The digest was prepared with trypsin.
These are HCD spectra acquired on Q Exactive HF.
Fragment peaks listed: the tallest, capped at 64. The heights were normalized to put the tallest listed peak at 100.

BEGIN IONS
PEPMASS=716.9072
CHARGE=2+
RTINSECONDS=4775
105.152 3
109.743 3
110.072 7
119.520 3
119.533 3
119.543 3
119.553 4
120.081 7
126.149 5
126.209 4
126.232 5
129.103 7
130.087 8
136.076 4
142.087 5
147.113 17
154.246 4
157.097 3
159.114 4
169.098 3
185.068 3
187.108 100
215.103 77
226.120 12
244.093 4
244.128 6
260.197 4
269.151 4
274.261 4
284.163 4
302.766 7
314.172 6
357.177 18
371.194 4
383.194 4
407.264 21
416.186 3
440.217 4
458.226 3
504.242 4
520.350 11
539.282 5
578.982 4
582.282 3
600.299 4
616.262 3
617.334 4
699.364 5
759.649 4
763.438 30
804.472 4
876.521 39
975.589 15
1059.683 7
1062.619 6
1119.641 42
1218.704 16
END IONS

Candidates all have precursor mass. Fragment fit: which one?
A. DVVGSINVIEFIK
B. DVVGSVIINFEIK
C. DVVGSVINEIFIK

Option: C; peptide: DVVGSVINEIFIK. b and y ion matches: 11 for A, 12 for B and 14 for C.

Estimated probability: 99%
Annotation: 147.113 (y1), 260.197 (y2), 407.264 (y3), 520.350 (y4), 763.438 (y6), 876.521 (y7), 975.589 (y8), 1062.619 (y9), 1119.641 (y10), 1218.704 (y11), 215.103 (b2), 314.172 (b3), 371.194 (b4), 458.226 (b5), 129.103 (y1-H2O), 130.087 (y1-NH3), 440.217 (b5-H2O), 539.282 (b6-H2O), 187.108 (a2), 157.097 (internal VG), 226.120 (internal VGS-H2O), 244.093 (internal NE), 244.128 (internal VGS), 357.177 (internal INE), 120.081 (imm(F))